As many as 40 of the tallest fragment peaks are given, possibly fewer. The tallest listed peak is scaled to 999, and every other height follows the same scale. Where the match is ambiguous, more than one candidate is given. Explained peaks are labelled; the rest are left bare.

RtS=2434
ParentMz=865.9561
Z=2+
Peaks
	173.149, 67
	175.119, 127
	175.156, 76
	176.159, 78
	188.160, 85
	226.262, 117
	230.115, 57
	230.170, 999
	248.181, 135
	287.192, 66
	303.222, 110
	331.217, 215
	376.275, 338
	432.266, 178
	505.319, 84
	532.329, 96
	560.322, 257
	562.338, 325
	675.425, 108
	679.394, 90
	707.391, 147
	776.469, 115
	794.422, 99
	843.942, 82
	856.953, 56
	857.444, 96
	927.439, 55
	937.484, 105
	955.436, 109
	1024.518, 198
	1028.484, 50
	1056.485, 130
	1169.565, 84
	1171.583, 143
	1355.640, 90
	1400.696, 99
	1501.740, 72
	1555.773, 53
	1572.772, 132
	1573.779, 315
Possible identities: unassigned

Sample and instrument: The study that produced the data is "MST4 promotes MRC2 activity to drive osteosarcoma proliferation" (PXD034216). The sample comes from Homo sapiens. Recorded for this sample: strain: SaOS-2; material: osteosarcoma cells; tmt mix: MST4 overexpression and empty vector control, three replicates each. The protease used was trypsin. Acquired on Orbitrap Fusion with HCD.